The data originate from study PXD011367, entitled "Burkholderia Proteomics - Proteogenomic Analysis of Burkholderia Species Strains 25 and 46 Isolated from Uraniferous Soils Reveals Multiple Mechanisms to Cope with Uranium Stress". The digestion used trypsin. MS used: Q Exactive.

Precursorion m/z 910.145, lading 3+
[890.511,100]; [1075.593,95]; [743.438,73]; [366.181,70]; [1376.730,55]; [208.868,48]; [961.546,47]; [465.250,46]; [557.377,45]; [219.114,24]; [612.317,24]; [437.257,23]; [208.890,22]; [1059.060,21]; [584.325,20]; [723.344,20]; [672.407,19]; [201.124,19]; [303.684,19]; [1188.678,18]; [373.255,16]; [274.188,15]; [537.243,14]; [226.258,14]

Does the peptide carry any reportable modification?
None to report.

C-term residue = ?
R = arginine.

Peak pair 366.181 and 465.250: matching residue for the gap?
For a gap of 99.069, the match is valine (V), with residue mass 99.068.

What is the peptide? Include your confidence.
- FAFVFPGQGSQSVGMLNAFADLAVVR	85%

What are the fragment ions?
- 890.51: y8+
- 1075.59: y10+
- 743.44: y7+
- 366.18: b3+
- 1376.73: y13+
- 961.55: y9+
- 465.25: b4+
- 557.38: y5+
- 219.11: b2+
- 612.32: b5+
- 437.26: a4+
- 584.33: a5+
- 672.41: y6+
- 1188.68: y11+
- 373.26: y3+
- 274.19: y2+

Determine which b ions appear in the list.
b2, b3, b4 and b5.

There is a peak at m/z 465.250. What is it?
At m/z 465.250 the ion is b4+, which denotes the first 4 residues (FAFV), charge 1+.

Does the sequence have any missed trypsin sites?
No missed cleavages.

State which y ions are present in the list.
y2, y3, y5, y6, y7, y8, y9, y10, y11 and y13.